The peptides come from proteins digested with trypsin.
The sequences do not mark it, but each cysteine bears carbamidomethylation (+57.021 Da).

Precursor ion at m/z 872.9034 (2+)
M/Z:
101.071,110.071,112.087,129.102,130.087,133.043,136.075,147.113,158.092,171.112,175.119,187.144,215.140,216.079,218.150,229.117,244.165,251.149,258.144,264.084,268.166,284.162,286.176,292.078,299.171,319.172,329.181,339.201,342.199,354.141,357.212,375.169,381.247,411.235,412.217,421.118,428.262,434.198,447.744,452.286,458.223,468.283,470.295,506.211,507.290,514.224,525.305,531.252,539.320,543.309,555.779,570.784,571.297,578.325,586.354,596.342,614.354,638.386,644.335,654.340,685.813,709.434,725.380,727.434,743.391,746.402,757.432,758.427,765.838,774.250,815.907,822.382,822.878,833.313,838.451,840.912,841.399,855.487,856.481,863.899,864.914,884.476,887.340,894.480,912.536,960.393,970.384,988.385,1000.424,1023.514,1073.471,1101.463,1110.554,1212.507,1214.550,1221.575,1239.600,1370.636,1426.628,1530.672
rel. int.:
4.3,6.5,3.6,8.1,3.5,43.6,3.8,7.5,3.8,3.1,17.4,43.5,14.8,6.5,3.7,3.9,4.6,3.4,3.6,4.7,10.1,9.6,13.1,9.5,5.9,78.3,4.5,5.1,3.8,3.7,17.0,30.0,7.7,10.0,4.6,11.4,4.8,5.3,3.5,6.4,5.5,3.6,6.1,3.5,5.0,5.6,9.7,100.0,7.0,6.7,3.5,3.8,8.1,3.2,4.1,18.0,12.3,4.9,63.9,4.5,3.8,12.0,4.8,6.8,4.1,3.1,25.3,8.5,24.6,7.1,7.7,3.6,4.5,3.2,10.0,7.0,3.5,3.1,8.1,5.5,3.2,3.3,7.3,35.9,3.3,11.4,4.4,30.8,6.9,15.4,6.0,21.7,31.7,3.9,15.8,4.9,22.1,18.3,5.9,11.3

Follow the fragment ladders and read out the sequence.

A precursor at m/z 872.9034 with charge 2+ means a neutral mass of 1743.792 Da.

The y-ion series, read from the C-terminus, with a start of 19.018 (water plus a proton):
y1 175.119: +156.101 = R
y3 319.172: +144.053 = a gap that may be G + S (this step gives no order)
y4 434.198: +115.026 = D
y5 531.252: +97.054 = P
y6 644.335: +113.083 = L/I
y8 894.480: +250.145 = a gap that may be H + L/I (this step gives no order)
y9 1023.514: +129.034 = E
y10 1110.554: +87.040 = S
y11 1239.600: +129.046 = E
y12 1370.636: +131.036 = M
y13 1530.672: +160.036 = C(+57.02)
Mass difference, last y ion to MH+: 214.13 = a gap that may be L/I + T (this step gives no order)

b series read N-terminus first; origin at a proton (1.007):
b2 215.140: +214.133 = a gap that may be L/I + T (this step gives no order)
b3 375.169: +160.029 = C(+57.02)
b4 506.211: +131.042 = M
b ion 988.385: +482.174 = an open gap
b ion 1101.463: +113.078 = L/I
b ion 1214.550: +113.087 = L/I
b ion 1426.628: +212.078 = a gap that may be D + P (this step gives no order)
MH+ minus water minus the last b ion: 300.16 = an open gap

From b 988.385, y 894.480 and the neutral mass: 137.06 = H

Partial sequence: {214.133}CMESEHLLPD{144.053}R. Any L could be I.

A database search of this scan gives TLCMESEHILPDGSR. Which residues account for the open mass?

214.133: TL, 214.132 by calculation
144.053: GS, 144.053 by calculation
Peptide mass: 1743.792 Da (calculated).

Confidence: near certain, 99%
Peak labels:
H immonium: 110.071
R-NH3 immonium: 112.087
C(cam) immonium: 133.043
y1-NH3: 158.092
y1: 175.119
a2: 187.144
b2: 215.140
HI internal: 251.149
CM-CO internal: 264.084
CM internal: 292.078
y3: 319.172
SEH internal: 354.141
b3: 375.169
CME internal: 421.118
y4: 434.198
y8++: 447.744
b4: 506.211
y5-NH3: 514.224
y5: 531.252
y10++: 555.779
y6: 644.335
y12++: 685.813
y13++: 765.838
y14++: 822.382
y14++ isotope: 822.878
b7-H2O: 833.313
precursor-H2O++: 863.899
y8: 894.480
a8: 960.393
b8-H2O: 970.384
b8: 988.385
y9: 1023.514
a9: 1073.471
b9: 1101.463
y10: 1110.554
b10: 1214.550
y11-H2O: 1221.575
y11: 1239.600
y12: 1370.636
b12: 1426.628
y13: 1530.672